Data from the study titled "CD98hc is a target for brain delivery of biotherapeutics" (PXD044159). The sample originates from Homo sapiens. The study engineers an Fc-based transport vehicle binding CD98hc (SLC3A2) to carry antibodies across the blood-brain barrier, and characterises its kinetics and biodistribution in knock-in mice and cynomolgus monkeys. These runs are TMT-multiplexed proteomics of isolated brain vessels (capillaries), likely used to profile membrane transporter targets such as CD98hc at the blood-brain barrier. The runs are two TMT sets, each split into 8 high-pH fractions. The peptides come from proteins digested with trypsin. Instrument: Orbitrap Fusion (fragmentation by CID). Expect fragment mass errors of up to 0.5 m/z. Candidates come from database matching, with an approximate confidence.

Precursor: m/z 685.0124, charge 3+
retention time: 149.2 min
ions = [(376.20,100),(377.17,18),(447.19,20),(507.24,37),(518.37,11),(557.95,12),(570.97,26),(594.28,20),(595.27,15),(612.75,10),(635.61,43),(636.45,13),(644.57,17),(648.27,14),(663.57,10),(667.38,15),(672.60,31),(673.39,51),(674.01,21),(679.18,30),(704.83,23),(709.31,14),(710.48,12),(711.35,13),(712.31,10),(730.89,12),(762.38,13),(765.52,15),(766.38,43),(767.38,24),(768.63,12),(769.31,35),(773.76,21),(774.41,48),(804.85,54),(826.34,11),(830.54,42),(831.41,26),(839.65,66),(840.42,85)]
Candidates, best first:
1. HEAFLLDLNSFGDSMK[+229.1629] - 99%
PTMs: a TMT 6/10/11-plex tag on K16
Calculated mass: 2052.0189 Da
Mass error: -1.7 ppm
Explained intensity: 45%
Cleavages seen: 9 of 15
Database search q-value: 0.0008
From protein: Spectrin alpha chain, erythrocytic 1 (SPTA1, P02549)
Residues: 941-956
Species: Homo sapiens
Residues whose order the peaks leave open: H1-L6, N9-S10
Fragment matches: 376.20 (y1); 377.17 (y1 M+1); 507.24 (y2); 518.37 (b9-H2O^2); 557.95 (y8^2); 570.97 (b10^2); 594.28 (y3); 644.57 (b11^2); 672.60 (b12^2); 679.18 (precursor-H2O^3); 709.31 (y4); 711.35 (b6); 766.38 (y5); 767.38 (y5 M+1); 773.76 (b14^2); 826.34 (b7); 839.65 (b15^2)